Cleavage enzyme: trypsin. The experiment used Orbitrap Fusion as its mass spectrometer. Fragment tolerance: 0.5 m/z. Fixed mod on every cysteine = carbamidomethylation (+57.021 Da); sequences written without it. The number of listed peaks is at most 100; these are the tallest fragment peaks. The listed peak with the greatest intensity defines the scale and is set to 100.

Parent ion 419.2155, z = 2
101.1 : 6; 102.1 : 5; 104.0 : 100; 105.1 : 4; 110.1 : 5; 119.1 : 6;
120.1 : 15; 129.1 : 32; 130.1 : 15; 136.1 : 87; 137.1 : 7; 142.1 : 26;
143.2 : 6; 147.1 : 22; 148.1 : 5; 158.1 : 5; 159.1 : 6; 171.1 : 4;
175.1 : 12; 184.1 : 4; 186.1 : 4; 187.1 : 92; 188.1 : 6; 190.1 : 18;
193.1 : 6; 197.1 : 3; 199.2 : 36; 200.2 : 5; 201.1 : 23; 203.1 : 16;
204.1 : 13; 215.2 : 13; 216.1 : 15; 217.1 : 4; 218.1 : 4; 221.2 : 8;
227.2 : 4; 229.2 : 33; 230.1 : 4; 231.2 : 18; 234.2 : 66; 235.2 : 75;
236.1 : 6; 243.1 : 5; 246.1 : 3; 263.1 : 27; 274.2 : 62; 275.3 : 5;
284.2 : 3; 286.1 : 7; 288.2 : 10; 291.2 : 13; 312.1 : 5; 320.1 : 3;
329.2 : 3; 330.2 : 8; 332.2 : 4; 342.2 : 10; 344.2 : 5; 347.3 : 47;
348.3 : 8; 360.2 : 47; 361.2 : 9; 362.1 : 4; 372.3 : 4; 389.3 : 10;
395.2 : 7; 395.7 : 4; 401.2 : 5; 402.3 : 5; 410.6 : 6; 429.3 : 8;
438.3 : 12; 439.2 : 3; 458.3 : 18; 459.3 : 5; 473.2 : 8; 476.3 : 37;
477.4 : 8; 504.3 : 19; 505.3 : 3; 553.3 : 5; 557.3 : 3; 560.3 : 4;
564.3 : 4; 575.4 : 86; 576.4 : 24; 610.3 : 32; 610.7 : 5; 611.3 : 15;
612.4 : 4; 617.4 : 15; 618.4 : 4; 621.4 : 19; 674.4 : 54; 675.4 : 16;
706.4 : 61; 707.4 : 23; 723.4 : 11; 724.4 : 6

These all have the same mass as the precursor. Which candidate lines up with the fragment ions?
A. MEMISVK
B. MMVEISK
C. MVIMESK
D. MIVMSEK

B, that is, MMVEISK. b and y ions with a match: 4 for A, 9 for B, 5 for C and 3 for D.

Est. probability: 99%
Ions assigned: y1-H2O at 129.1; y1 at 147.1; y2-H2O at 216.1; y2 at 234.2; a2 at 235.2; b2 at 263.1; y5++ at 288.2; b3-H2O at 344.2; y3 at 347.3; y4-H2O at 458.3; b4-H2O at 473.2; y4 at 476.3; y4 M+1 at 477.4; y5-H2O at 557.3; y5 at 575.4; y5 M+1 at 576.4; y6 at 706.4; y6 M+1 at 707.4